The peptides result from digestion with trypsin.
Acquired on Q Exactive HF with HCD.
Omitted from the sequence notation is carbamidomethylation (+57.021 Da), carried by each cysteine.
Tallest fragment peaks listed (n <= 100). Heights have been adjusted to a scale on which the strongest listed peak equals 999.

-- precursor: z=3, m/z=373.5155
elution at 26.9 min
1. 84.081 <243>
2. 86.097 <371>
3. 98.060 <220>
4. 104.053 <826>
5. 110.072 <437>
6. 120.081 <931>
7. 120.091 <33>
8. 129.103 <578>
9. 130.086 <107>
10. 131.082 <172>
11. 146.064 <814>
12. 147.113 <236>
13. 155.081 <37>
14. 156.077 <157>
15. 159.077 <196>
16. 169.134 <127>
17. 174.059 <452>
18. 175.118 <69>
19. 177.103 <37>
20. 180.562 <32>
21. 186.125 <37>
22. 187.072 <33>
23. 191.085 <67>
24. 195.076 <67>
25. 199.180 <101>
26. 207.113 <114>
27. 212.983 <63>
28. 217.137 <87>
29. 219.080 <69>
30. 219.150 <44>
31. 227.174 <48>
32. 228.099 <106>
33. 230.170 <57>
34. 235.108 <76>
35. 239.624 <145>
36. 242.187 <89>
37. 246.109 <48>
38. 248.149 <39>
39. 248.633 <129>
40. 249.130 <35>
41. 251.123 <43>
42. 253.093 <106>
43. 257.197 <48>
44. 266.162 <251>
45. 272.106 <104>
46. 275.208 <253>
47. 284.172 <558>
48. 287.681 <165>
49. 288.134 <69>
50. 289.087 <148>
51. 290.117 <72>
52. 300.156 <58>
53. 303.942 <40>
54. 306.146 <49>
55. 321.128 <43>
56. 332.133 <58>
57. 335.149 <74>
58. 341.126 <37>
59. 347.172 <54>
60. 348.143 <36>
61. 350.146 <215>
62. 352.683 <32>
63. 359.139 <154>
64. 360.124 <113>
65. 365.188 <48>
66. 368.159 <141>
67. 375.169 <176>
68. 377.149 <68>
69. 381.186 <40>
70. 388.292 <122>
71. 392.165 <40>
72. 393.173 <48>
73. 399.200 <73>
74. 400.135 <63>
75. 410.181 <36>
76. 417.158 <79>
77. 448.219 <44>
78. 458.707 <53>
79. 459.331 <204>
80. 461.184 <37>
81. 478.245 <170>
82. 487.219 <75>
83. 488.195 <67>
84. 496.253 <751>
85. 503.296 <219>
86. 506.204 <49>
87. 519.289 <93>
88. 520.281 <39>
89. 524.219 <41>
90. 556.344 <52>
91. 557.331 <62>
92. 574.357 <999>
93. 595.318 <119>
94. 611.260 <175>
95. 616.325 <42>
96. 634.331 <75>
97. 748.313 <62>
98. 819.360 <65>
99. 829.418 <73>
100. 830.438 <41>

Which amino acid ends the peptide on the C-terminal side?
Lysine, symbol K.

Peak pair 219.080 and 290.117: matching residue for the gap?
With a residue mass of 71.037, alanine (A) matches the gap of 71.037.

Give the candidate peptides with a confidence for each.
MSASFVPDHK
Conf.: 99%
Close rivals: none close

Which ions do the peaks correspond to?
y1 = 147.113, y2 = 284.172, y3 = 399.200, y4 = 496.253, y4++ = 248.633, y5 = 595.318, y7 = 829.418, b2 = 219.080, b3 = 290.117, b4 = 377.149, b5 = 524.219, y1-H2O = 129.103, y1-NH3 = 130.086, y2-H2O = 266.162, y3-H2O = 381.186, y4-H2O = 478.245, y4-H2O++ = 239.624, b3-H2O = 272.106, b4-H2O = 359.139, b5-H2O = 506.204, a2 = 191.085, SAS-H2O internal = 228.099, SAS internal = 246.109, ASF-H2O internal = 288.134, ASF internal = 306.146, PDH internal = 350.146, imm(K-NH3) = 84.081, imm(M) = 104.053, imm(H) = 110.072, imm(F) = 120.081

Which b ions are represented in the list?
b2, b3, b4 and b5.

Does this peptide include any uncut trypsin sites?
Missed sites: 0.

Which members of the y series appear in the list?
y1, y2, y3, y4, y5 and y7.